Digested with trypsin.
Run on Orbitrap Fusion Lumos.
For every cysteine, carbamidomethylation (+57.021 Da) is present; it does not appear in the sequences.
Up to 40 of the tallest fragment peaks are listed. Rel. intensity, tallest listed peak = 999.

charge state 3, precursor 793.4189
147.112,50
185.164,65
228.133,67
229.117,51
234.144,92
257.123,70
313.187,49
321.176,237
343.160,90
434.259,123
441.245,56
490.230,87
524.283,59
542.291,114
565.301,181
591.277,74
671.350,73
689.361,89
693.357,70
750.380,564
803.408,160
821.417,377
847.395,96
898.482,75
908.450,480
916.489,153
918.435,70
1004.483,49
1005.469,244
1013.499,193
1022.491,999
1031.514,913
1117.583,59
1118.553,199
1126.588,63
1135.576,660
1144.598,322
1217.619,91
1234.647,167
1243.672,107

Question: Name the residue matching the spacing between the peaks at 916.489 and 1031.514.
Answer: The gap amounts to 115.025; the matching residue is aspartate (D) at residue mass 115.027.

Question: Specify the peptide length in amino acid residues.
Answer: Residues: 23.

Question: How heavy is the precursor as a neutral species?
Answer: It is 2377.235 Da, since (m/z − 1.00728) × 3 gives that value.

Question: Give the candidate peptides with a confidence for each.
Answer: IAQQTFGGLDIVINSAGQMLSSK (high, 99%)

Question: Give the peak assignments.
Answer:
* 147.11 = y(1)
* 228.13 = int IN
* 229.12 = int LD
* 234.14 = y(2)
* 257.12 = int QQ
* 313.19 = b(3)
* 321.18 = y(3)
* 343.16 = int GGLD
* 434.26 = y(4)
* 441.25 = b(4)
* 524.28 = b(5)-H2O
* 542.29 = b(5)
* 565.30 = y(5)
* 671.35 = b(6)-H2O
* 689.36 = b(6)
* 693.36 = y(6)
* 750.38 = y(7)
* 803.41 = b(8)
* 821.42 = y(8)
* 898.48 = b(9)-H2O
* 908.45 = y(9)
* 916.49 = b(9)
* 1004.48 = y(10)-H2O
* 1005.47 = y(10)-NH3
* 1013.50 = b(10)-H2O
* 1022.49 = y(10)
* 1031.51 = b(10)
* 1118.55 = y(11)-NH3
* 1126.59 = b(11)-H2O
* 1135.58 = y(11)
* 1144.60 = b(11)
* 1217.62 = y(12)-NH3
* 1234.65 = y(12)
* 1243.67 = b(12)

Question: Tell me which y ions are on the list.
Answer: y1, y2, y3, y4, y5, y6, y7, y8, y9, y10, y11 and y12.